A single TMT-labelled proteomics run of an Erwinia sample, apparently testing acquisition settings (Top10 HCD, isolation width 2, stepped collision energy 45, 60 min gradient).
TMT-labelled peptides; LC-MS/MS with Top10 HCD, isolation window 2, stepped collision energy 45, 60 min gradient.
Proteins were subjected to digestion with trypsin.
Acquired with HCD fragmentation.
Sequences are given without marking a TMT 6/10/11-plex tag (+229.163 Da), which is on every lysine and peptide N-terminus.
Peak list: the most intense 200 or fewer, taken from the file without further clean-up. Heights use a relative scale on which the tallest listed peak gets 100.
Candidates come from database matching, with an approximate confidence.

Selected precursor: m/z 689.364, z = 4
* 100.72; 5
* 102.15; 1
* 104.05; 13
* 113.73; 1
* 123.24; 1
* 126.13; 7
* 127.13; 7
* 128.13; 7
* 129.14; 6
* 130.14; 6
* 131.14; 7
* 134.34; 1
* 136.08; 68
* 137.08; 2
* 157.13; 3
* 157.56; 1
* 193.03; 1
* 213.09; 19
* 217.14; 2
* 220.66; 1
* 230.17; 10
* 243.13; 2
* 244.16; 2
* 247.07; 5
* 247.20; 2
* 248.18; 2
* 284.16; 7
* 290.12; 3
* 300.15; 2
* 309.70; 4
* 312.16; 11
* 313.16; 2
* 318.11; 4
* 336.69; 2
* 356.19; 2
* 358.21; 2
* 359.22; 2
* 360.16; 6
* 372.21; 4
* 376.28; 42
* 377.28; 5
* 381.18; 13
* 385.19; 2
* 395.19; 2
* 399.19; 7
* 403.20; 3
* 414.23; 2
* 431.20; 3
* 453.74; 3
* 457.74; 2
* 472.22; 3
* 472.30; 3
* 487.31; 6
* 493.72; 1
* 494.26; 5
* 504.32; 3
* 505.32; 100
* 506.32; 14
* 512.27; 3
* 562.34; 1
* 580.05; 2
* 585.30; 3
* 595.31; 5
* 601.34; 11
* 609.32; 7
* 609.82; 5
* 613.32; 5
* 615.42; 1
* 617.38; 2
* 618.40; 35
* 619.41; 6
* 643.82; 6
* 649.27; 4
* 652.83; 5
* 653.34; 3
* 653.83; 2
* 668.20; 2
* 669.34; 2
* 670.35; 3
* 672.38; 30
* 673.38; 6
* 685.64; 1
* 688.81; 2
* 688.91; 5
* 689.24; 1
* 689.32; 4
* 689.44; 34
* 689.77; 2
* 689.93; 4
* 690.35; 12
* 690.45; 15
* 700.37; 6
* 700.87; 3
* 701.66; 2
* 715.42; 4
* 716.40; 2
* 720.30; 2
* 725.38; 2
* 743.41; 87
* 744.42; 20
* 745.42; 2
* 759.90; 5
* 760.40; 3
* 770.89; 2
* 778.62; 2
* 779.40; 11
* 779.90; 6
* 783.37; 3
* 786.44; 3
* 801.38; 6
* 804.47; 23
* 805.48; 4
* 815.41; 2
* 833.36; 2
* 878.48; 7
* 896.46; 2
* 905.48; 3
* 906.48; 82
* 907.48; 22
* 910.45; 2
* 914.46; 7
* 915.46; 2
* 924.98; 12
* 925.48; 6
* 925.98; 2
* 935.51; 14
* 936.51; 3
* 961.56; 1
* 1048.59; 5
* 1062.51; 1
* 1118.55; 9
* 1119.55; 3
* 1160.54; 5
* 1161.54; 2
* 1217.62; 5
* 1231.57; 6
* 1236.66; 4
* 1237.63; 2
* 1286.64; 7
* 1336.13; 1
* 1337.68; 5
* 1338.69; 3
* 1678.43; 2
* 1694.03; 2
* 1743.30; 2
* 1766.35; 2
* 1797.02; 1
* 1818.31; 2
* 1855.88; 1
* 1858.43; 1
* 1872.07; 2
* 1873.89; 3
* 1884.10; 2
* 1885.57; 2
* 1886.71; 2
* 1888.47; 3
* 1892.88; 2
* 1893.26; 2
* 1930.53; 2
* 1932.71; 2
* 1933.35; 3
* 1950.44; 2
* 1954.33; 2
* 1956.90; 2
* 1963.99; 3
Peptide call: EIEAAYPDVSITGMLMDAIEK (prob. 90%)
Modified residues: only the fixed ones; Monoisotopic mass: 2753.4273 Da; Intensity explained: 69%; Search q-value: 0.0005; Order not fixed by the main ion series: P7-D8, S10-T12, G13-M14, D17-A18
Fragment matches: [(505.32, "y2"), (743.41, "b5"), (906.48, "b6"), (136.08, "Imm-Y"), (376.28, "y1"), (618.40, "y3"), (672.38, "b4"), (804.47, "y5"), (907.48, "b6 13C"), (744.42, "b5 13C"), (213.09, "int(PD)"), (506.32, "y2 13C"), (935.51, "y6"), (104.05, "Imm-M"), (924.98, "y15²⁺"), (312.16, "int(PDV)"), (601.34, "b3"), (230.17, "whole tag"), (1118.55, "b8"), (399.19, "int(PDVS)"), (127.13, "reporter"), (131.14, "reporter"), (126.13, "reporter"), (1286.64, "b10-H2O"), (878.48, "a6"), (128.13, "reporter"), (673.38, "b4 13C"), (487.31, "y2-H2O"), (130.14, "reporter"), (619.41, "y3 13C"), (925.48, "y15²⁺ 13C"), (129.14, "reporter"), (360.16, "int(LMD)"), (1048.59, "y7"), (1217.62, "b9"), (377.28, "y1 13C"), (613.32, "int(PDVSIT)"), (247.07, "int(MD)"), (1236.66, "y9"), (309.70, "y3²⁺"), (715.42, "a5"), (318.11, "int(MDA)"), (403.20, "int(ITGM)"), (290.12, "int(TGM)"), (936.51, "y6 13C"), (431.20, "int(LMDA)"), (1119.55, "b8 13C"), (472.30, "b2"), (512.27, "int(PDVSI)"), (137.08, "Imm-Y 13C"), (359.22, "b1"), (925.98, "y15²⁺ 13C2"), (244.16, "y2-H2O²⁺"), (243.13, "int(IE)"), (313.16, "int(PDV) 13C"), (745.42, "b5 13C2")]